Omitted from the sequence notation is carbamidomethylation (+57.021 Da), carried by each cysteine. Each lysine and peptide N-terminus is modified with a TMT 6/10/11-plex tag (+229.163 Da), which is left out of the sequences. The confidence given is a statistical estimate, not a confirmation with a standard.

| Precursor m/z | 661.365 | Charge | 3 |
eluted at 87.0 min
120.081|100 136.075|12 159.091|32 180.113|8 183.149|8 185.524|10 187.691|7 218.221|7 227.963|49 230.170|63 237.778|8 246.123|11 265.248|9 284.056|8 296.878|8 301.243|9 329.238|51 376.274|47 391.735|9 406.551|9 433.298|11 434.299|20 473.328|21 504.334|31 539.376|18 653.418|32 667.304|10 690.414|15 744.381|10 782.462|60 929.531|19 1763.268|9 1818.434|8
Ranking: {"VPLNEFEFSWQK": "secure"}
Mods: only the fixed ones
Elemental formula: C89[13C]8H142N18[15N]2O24
Theoretical neutral mass: 1981.0715 Da
Share of listed intensity explained: 65%
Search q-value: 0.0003
Neutral mass: 1981.073 Da
Annotation: imm(F) at 120.081; imm(W) at 159.091; whole tag at 230.170; a1 at 301.243; b1 at 329.238; y1 at 376.274; y2 at 504.334; b3 at 539.376; b4 at 653.418; y3 at 690.414; b5 at 782.462; b6 at 929.531

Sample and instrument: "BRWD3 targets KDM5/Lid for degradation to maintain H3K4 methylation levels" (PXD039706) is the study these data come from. organism=Drosophila melanogaster. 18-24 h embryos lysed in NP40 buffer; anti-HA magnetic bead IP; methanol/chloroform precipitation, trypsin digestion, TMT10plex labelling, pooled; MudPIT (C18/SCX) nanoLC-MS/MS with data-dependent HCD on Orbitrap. Conditions of this sample: material: embryos; time: 18-24 h after egg laying; extract: anti-HA immunoprecipitation; mixed conditions: BRWD3-HA IP and Oregon-R control IP, 3 replicates each. Proteins were subjected to digestion with trypsin. Data were collected with HCD fragmentation on Orbitrap Fusion.